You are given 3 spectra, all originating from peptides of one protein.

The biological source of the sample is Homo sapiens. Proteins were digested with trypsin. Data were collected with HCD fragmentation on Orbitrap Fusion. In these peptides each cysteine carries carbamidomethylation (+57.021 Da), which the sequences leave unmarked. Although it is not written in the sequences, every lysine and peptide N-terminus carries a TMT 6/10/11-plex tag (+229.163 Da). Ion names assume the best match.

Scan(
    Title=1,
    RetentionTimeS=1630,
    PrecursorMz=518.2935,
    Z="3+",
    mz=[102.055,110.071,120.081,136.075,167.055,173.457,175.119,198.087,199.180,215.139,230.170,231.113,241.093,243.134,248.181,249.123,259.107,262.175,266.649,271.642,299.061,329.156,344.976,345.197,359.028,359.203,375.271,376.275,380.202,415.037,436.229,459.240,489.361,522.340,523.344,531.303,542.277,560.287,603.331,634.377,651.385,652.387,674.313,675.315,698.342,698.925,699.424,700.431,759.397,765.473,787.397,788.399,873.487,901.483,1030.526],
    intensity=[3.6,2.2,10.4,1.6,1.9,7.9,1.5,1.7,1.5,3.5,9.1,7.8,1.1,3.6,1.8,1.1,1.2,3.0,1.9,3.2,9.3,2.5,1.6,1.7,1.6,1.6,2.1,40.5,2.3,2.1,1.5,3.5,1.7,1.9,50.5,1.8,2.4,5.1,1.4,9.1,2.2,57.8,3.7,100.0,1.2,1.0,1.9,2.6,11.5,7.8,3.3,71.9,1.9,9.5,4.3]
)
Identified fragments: {"y1 +K": 376.275, "y2 +F": 523.344, "y2^2": 262.175, "y3 +E": 652.387, "y4 +I": 765.473, "b1 +D": 345.197, "b2 +N": 459.240, "b3 +T": 560.287, "b4 +D": 675.315, "b5 +L": 788.399, "b6 +I": 901.483, "b7 +E": 1030.526, "y3-H2O": 634.377, "b3-H2O": 542.277, "a6": 873.487, "IE-CO internal": 215.139, "IE internal": 243.134, "imm. E": 102.055, "imm. F": 120.081, "tag ion": 230.170}
Putative peptide: DNTDLIEFK (0.99)

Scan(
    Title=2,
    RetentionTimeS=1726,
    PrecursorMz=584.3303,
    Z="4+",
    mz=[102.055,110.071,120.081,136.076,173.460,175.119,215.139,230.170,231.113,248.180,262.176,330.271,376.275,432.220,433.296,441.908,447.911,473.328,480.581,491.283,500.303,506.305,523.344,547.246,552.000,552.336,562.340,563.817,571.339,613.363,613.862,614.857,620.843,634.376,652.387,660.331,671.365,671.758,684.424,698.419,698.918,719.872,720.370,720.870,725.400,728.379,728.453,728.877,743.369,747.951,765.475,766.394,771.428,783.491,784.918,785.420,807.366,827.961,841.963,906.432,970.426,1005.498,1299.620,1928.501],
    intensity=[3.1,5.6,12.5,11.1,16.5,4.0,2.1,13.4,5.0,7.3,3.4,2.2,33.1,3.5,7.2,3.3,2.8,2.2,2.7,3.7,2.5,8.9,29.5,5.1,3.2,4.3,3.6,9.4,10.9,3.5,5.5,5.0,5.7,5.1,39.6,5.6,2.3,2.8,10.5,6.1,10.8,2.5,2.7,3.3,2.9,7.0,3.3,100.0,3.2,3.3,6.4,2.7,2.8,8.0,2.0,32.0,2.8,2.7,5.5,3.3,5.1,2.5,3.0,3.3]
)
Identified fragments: {"y1 +K": 376.275, "y2 +F": 523.344, "y2^2": 262.176, "y3 +E": 652.387, "y4 +I": 765.475, "b2 +FN": 491.283, "b4^2 +YK": 506.305, "b5^2 +D": 563.817, "b6^2 +N": 620.843, "b7^2 +T": 671.365, "b8^2 +D": 728.877, "b9^2 +L": 785.420, "b10^2 +I": 841.963, "y3-H2O": 634.376, "b8-H2O^2": 719.872, "b8-NH3^2": 720.370, "imm. E": 102.055, "imm. F": 120.081, "imm. Y": 136.076, "tag ion": 230.170, "b8-NH3^2+i": 720.870}
Putative peptide: FNYKDNTDLIEFK (0.99)

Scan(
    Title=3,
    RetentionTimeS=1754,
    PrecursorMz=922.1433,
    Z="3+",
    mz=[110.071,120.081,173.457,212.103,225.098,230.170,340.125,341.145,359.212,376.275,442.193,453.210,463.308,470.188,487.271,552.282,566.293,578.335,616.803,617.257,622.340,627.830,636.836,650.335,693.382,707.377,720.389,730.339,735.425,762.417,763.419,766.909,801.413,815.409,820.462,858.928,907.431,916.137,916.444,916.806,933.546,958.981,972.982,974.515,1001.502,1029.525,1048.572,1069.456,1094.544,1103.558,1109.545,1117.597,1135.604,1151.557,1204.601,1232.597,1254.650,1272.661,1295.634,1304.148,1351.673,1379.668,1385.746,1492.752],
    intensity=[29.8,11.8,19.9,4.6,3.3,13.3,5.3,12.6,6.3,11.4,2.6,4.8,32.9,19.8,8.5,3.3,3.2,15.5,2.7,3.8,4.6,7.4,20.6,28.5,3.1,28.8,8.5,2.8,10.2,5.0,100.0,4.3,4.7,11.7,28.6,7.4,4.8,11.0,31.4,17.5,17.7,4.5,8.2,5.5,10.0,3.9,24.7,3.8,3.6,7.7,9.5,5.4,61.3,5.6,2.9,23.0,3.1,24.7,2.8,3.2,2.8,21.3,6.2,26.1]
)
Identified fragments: {"y1 +K": 376.275, "y2 +S": 463.308, "y3 +D": 578.335, "y4 +E": 707.377, "y5 +L": 820.462, "y6 +L": 933.546, "y7 +D": 1048.572, "y8 +S": 1135.604, "y9 +H": 1272.661, "y9^2": 636.836, "y10 +L": 1385.746, "y10^2": 693.382, "y11^2 +F": 766.909, "y15^2": 1001.502, "b1 +E": 359.212, "b2 +Q": 487.271, "b3 +Y": 650.335, "b4 +I": 763.419, "b6 +PN": 974.515, "b7 +E": 1103.558, "b8 +E": 1232.597, "b9 +F": 1379.668, "b10 +L": 1492.752, "b11^2 +H": 815.409, "b12^2 +S": 858.928, "b13^2 +D": 916.444, "b14^2 +L": 972.982, "b15^2 +L": 1029.525, "b17^2 +ED": 1151.557, "y8-H2O": 1117.597, "y9-H2O": 1254.650, "y9-H2O^2": 627.830, "b13-H2O^2": 907.431, "a3": 622.340, "a4": 735.425, "a8": 1204.601, "a9": 1351.673, "precursor-H2O^3": 916.137, "PN internal": 212.103, "HS internal": 225.098, "HSD internal": 340.125, "PNE internal": 341.145, "LHSD internal": 453.210, "PNEE internal": 470.188, "PNEEF internal": 617.257, "PNEEFL internal": 730.339, "imm. H": 110.071, "imm. F": 120.081, "tag ion": 230.170}
Putative peptide: EQYIPNEEFLHSDLLEDSK (0.99)

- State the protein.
  Arylamine N-acetyltransferase 1 (NAT1, P18440).

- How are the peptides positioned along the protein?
  EQYIPNEEFLHSDLLEDSK (167-185), FNYKDNTDLIEFK (244-256), DNTDLIEFK (248-256).

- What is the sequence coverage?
  Of the 290 residues in the protein, the peptides cover 32, or 11%.